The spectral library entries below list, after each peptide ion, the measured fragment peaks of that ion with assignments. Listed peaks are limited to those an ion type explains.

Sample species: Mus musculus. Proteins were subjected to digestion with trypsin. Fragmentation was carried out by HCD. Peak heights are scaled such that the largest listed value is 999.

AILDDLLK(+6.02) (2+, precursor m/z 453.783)
135.122 67 y1-H2O+
136.106 43 y1-NH3+
153.133 104 y1+
157.133 999 a2+
185.128 160 b2+
199.180 50 internal IL-CO
201.123 52 internal LD-CO
227.175 31 internal IL
229.118 66 internal LD
248.206 22 y2-H2O+
266.217 139 y2+
342.202 31 internal ILD
344.145 379 internal LDD
379.300 68 y3+
457.228 176 internal ILDD
494.327 100 y4+
609.354 129 y5+
722.438 428 y6+
835.523 13 y7+
Reliability: 99%

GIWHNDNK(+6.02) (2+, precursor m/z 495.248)
110.072 287 imm H
135.122 600 y1-H2O+
136.106 161 y1-NH3+
143.118 999 a2+
153.133 200 y1+
159.091 935 imm W
171.113 71 b2+
230.077 44 internal ND
249.165 37 y2-H2O+
250.149 128 y2-NH3+
252.109 109 internal HN
267.175 405 y2+
296.150 56 internal WH-CO
317.155 98 y5++
324.145 288 internal WH
367.135 183 internal HND
382.203 55 y3+
401.682 214 y6-NH3++
410.195 177 y6++
438.188 64 internal WHN
479.219 58 y4-NH3+
481.179 42 internal HNDN
553.215 144 internal WHND
608.291 28 b5+
615.294 48 y5-H2O+
616.277 75 y5-NH3+
633.304 336 y5+
723.321 110 b6+
801.378 34 y6-H2O+
802.355 70 y6-NH3+
819.383 240 y6+
Reliability: 99%

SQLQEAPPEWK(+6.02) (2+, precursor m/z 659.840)
101.071 51 imm Q
102.055 37 imm E
135.122 117 y1-H2O+
136.106 49 y1-NH3+
141.102 50 internal AP-CO
153.133 92 y1+
169.097 47 internal AP
188.103 36 a2+
198.087 38 b2-H2O+
199.071 83 b2-NH3+
216.098 999 b2+
242.150 159 internal QL
258.108 64 internal QE
324.155 145 internal PPE
329.146 47 internal QEA
329.181 156 b3+
339.212 188 y2+
371.192 57 internal LQE
395.193 38 internal EAPP
486.748 43 y8-H2O++
510.234 57 internal PPEW
565.307 150 y4+
644.350 81 y5-H2O+
662.360 927 y5+
733.397 216 y6+
844.428 58 y7-H2O+
862.439 177 y7+
973.473 109 y8-NH3+
990.497 78 y8+
1103.582 105 y9+
Reliability: 99%

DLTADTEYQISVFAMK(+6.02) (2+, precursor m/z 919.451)
101.071 246 imm Q
102.055 181 imm E
104.053 171 imm M
120.081 560 imm F
135.122 348 y1-H2O+
136.076 317 imm Y
136.106 112 y1-NH3+
145.097 115 internal TA-CO
153.133 236 y1+
173.092 235 internal TA
187.144 139 internal LT-CO
197.128 148 internal LT-H2O
201.123 999 a2+
215.139 184 internal LT
217.082 138 internal DT
229.118 704 b2+
242.150 161 internal QI
270.108 121 internal TAD-H2O
284.173 238 y2+
288.119 345 internal TAD
292.129 101 internal YQ
312.155 574 b3-H2O+
330.165 357 b3+
355.213 190 y3+
383.192 187 b4-H2O+
405.212 99 internal YQI
502.278 438 y4+
601.346 126 y5+
617.278 99 b6+
688.380 424 y6+
801.462 211 y7+
929.523 163 y8+
1092.585 326 y9+
1221.630 166 y10+
1322.676 120 y11+
1437.696 180 y12+
Reliability: 99%

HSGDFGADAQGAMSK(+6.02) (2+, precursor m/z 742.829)
104.053 68 imm M
110.072 999 imm H
120.081 45 imm F
135.123 156 y1-H2O+
136.107 70 y1-NH3+
153.133 144 y1+
197.103 73 a2+
222.155 87 y2-H2O+
225.098 510 b2+
240.165 301 y2+
371.206 162 y3+
379.136 50 b4-H2O+
397.147 137 b4+
429.673 58 b9++
442.243 42 y4+
499.264 171 y5+
516.220 50 a5+
522.213 156 b11++
544.215 56 b5+
610.295 46 y6-NH3+
627.323 42 y6+
672.273 51 b7+
698.361 182 y7+
733.825 244 precursor-H2O++
769.291 47 b8-H2O+
787.300 109 b8+
813.387 52 y8+
858.339 64 b9+
941.446 87 y10+
986.395 42 b10+
1043.418 50 b11+
1088.514 89 y11+
1096.448 42 b12-H2O+
1114.455 93 b12+
1245.505 42 b13+
1260.563 132 y13+
1347.597 136 y14+
Reliability: 99%